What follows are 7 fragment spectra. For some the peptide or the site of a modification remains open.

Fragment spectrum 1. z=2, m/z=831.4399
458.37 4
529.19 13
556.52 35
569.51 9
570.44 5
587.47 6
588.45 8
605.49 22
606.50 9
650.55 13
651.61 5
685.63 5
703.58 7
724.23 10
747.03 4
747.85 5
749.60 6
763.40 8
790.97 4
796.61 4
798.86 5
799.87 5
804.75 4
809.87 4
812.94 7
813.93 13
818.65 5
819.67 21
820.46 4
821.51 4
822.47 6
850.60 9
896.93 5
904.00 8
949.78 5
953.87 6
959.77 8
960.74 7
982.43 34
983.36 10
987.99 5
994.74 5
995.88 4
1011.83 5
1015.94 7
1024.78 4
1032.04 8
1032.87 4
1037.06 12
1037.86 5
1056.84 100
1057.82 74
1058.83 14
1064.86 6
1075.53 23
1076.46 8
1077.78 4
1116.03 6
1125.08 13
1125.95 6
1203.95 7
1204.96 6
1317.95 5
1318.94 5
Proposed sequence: TLENFPPLVFAGEAR with an M+1 precursor
Assignment confidence: 0.75
Close rivals: none
Fragment matches:
458.37 4 "b4"
529.19 13 "y10 2+"
556.52 35 "?"
569.51 9 "?"
570.44 5 "?"
587.47 6 "b5-H2O"
588.45 8 "b5-NH3"
605.49 22 "b5"
606.50 9 "b5 iso1"
650.55 13 "y6"
651.61 5 "y6 iso1"
685.63 5 "b6-NH3"
703.58 7 "?"
724.23 10 "y13 2+"
747.03 4 "?"
747.85 5 "?"
749.60 6 "y7"
763.40 8 "?"
790.97 4 "?"
796.61 4 "?"
798.86 5 "?"
799.87 5 "?"
804.75 4 "?"
809.87 4 "?"
812.94 7 "?"
813.93 13 "?"
818.65 5 "?"
819.67 21 "?"
820.46 4 "?"
821.51 4 "?"
822.47 6 "?"
850.60 9 "?"
896.93 5 "?"
904.00 8 "?"
949.78 5 "?"
953.87 6 "?"
959.77 8 "y9"
960.74 7 "?"
982.43 34 "?"
983.36 10 "?"
987.99 5 "?"
994.74 5 "b9-NH3"
995.88 4 "b9-NH3 iso1"
1011.83 5 "b9"
1015.94 7 "?"
1024.78 4 "?"
1032.04 8 "?"
1032.87 4 "?"
1037.06 12 "?"
1037.86 5 "?"
1056.84 100 "y10"
1057.82 74 "y10 iso1"
1058.83 14 "?"
1064.86 6 "?"
1075.53 23 "?"
1076.46 8 "?"
1077.78 4 "?"
1116.03 6 "?"
1125.08 13 "?"
1125.95 6 "?"
1203.95 7 "y11"
1204.96 6 "y11 iso1"
1317.95 5 "y12"
1318.94 5 "y12 iso1"

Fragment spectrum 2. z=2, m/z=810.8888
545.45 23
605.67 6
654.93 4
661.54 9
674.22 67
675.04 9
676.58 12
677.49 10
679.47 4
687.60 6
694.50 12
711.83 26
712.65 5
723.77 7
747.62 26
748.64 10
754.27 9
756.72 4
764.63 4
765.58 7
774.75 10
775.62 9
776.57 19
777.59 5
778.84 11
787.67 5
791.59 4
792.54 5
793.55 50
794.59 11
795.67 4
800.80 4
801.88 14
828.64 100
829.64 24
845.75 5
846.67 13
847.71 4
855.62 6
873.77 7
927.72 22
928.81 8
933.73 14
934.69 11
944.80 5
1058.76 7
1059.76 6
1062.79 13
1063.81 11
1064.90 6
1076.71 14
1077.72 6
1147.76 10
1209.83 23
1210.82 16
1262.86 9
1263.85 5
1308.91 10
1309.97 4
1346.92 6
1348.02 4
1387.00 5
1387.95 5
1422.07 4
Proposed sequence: NPFDGYVPSVPSGER
Assignment confidence: 0.75
Close rivals: none
Fragment matches:
545.45 23 "y5"
605.67 6 "?"
654.93 4 "?"
661.54 9 "?"
674.22 67 "?"
675.04 9 "?"
676.58 12 "b6-H2O"
677.49 10 "?"
679.47 4 "?"
687.60 6 "?"
694.50 12 "b6"
711.83 26 "?"
712.65 5 "?"
723.77 7 "?"
747.62 26 "?"
748.64 10 "?"
754.27 9 "y14 2+"
756.72 4 "?"
764.63 4 "?"
765.58 7 "a7"
774.75 10 "?"
775.62 9 "?"
776.57 19 "b7-NH3"
777.59 5 "b7-NH3 iso1"
778.84 11 "?"
787.67 5 "?"
791.59 4 "?"
792.54 5 "?"
793.55 50 "b7"
794.59 11 "b7 iso1"
795.67 4 "?"
800.80 4 "?"
801.88 14 "p-H2O 2+"
828.64 100 "y8"
829.64 24 "y8 iso1"
845.75 5 "?"
846.67 13 "?"
847.71 4 "?"
855.62 6 "?"
873.77 7 "?"
927.72 22 "y9"
928.81 8 "y9 iso1"
933.73 14 "?"
934.69 11 "?"
944.80 5 "?"
1058.76 7 "b10-H2O"
1059.76 6 "?"
1062.79 13 "?"
1063.81 11 "?"
1064.90 6 "?"
1076.71 14 "b10"
1077.72 6 "b10 iso1"
1147.76 10 "y11"
1209.83 23 "?"
1210.82 16 "?"
1262.86 9 "y12"
1263.85 5 "y12 iso1"
1308.91 10 "?"
1309.97 4 "?"
1346.92 6 "?"
1348.02 4 "?"
1387.00 5 "?"
1387.95 5 "?"
1422.07 4 "?"

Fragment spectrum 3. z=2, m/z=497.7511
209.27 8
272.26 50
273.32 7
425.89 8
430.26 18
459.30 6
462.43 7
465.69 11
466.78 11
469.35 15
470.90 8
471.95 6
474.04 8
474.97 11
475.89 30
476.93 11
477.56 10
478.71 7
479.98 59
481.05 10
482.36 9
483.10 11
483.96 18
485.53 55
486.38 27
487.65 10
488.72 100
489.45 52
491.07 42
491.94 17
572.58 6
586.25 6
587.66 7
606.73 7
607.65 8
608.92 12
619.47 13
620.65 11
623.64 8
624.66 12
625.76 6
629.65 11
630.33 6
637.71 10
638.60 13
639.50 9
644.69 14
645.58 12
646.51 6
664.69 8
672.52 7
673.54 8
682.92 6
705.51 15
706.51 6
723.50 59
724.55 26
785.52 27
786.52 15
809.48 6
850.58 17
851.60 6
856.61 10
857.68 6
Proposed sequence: unknown

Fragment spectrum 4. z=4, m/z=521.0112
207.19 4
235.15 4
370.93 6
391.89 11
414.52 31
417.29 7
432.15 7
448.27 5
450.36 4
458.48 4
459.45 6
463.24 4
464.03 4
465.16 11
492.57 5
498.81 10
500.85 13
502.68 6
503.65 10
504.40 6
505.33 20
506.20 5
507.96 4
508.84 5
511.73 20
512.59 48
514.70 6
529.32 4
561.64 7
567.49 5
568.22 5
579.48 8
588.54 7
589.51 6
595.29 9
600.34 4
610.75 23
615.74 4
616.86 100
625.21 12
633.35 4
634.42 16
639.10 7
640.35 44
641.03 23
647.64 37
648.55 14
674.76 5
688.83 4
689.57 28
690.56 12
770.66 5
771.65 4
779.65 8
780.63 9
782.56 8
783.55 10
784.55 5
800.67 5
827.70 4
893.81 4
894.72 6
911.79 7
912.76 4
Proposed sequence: YAM(+15.99)NTHVHADHVTGTGLLK
Assignment confidence: 0.70
Close rivals: none
Fragment matches:
207.19 4 "a2"
235.15 4 "b2"
370.93 6 "?"
391.89 11 "?"
414.52 31 "?"
417.29 7 "?"
432.15 7 "?"
448.27 5 "?"
450.36 4 "?"
458.48 4 "?"
459.45 6 "?"
463.24 4 "y9 2+"
464.03 4 "?"
465.16 11 "b12 3+"
492.57 5 "?"
498.81 10 "b13 3+"
500.85 13 "?"
502.68 6 "?"
503.65 10 "?"
504.40 6 "?"
505.33 20 "?"
506.20 5 "?"
507.96 4 "?"
508.84 5 "?"
511.73 20 "?"
512.59 48 "?"
514.70 6 "?"
529.32 4 "?"
561.64 7 "?"
567.49 5 "?"
568.22 5 "?"
579.48 8 "?"
588.54 7 "?"
589.51 6 "?"
595.29 9 "?"
600.34 4 "?"
610.75 23 "?"
615.74 4 "?"
616.86 100 "?"
625.21 12 "y12 2+"
633.35 4 "?"
634.42 16 "?"
639.10 7 "?"
640.35 44 "y18 3+"
641.03 23 "?"
647.64 37 "b11 2+"
648.55 14 "?"
674.76 5 "?"
688.83 4 "?"
689.57 28 "y7"
690.56 12 "y7 iso1"
770.66 5 "?"
771.65 4 "?"
779.65 8 "?"
780.63 9 "?"
782.56 8 "?"
783.55 10 "?"
784.55 5 "?"
800.67 5 "?"
827.70 4 "?"
893.81 4 "?"
894.72 6 "?"
911.79 7 "?"
912.76 4 "?"

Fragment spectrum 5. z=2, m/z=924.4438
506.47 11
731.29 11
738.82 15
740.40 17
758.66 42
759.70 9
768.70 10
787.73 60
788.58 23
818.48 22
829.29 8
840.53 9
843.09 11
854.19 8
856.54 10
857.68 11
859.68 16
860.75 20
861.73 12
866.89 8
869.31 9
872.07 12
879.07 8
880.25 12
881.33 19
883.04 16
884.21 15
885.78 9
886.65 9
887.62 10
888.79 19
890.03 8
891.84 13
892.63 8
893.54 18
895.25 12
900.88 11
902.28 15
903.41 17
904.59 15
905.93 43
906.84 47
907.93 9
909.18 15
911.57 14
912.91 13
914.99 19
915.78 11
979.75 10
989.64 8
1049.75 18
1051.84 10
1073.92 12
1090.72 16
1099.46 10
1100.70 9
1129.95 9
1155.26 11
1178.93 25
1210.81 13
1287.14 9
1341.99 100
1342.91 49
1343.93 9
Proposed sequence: EIEQGLEYQPVGDSGAR
Assignment confidence: 0.60
Close rivals: none
Fragment matches:
506.47 11 "?"
731.29 11 "?"
738.82 15 "?"
740.40 17 "?"
758.66 42 "y8"
759.70 9 "y8 iso1"
768.70 10 "?"
787.73 60 "?"
788.58 23 "?"
818.48 22 "?"
829.29 8 "?"
840.53 9 "?"
843.09 11 "?"
854.19 8 "?"
856.54 10 "?"
857.68 11 "?"
859.68 16 "?"
860.75 20 "?"
861.73 12 "?"
866.89 8 "?"
869.31 9 "?"
872.07 12 "?"
879.07 8 "?"
880.25 12 "?"
881.33 19 "?"
883.04 16 "?"
884.21 15 "?"
885.78 9 "?"
886.65 9 "y9"
887.62 10 "?"
888.79 19 "?"
890.03 8 "?"
891.84 13 "?"
892.63 8 "?"
893.54 18 "?"
895.25 12 "?"
900.88 11 "?"
902.28 15 "?"
903.41 17 "?"
904.59 15 "?"
905.93 43 "?"
906.84 47 "?"
907.93 9 "?"
909.18 15 "?"
911.57 14 "?"
912.91 13 "?"
914.99 19 "?"
915.78 11 "?"
979.75 10 "?"
989.64 8 "?"
1049.75 18 "y10"
1051.84 10 "?"
1073.92 12 "?"
1090.72 16 "b9"
1099.46 10 "?"
1100.70 9 "?"
1129.95 9 "?"
1155.26 11 "?"
1178.93 25 "y11"
1210.81 13 "?"
1287.14 9 "?"
1341.99 100 "?"
1342.91 49 "?"
1343.93 9 "?"

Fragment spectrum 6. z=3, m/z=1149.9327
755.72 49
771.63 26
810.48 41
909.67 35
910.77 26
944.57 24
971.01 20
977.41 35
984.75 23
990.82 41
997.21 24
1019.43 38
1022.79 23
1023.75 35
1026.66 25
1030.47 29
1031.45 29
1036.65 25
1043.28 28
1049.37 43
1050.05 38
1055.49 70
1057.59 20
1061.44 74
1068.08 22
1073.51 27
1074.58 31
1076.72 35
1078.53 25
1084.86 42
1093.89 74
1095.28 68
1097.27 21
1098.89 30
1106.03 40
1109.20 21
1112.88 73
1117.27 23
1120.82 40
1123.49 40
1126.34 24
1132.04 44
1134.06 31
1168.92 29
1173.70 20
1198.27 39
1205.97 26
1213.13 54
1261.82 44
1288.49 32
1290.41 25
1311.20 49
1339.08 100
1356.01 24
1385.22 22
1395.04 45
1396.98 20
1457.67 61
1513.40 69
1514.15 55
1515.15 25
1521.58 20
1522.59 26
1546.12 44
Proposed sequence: none found

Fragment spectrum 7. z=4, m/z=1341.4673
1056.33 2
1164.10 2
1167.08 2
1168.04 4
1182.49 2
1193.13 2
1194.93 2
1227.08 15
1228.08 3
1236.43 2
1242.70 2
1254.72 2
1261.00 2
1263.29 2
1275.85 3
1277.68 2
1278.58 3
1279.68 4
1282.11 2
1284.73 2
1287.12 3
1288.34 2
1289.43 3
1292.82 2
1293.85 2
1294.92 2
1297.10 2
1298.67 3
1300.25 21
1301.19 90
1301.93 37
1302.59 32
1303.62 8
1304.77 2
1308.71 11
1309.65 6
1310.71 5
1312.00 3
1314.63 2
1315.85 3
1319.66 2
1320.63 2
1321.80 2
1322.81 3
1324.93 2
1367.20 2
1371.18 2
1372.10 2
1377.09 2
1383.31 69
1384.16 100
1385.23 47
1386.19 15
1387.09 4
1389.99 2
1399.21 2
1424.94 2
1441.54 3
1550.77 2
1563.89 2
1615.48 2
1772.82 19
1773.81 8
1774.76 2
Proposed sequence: none found

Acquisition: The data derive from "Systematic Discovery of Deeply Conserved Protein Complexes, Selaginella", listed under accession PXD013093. Sample origin: Selaginella moellendorffii. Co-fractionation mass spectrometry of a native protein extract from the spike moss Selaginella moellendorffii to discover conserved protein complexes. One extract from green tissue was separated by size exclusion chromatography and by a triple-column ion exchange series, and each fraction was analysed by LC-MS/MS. The digesting enzyme was trypsin. Which instrument? Orbitrap Fusion Lumos. Fragment m/z values are accurate only to about 0.5.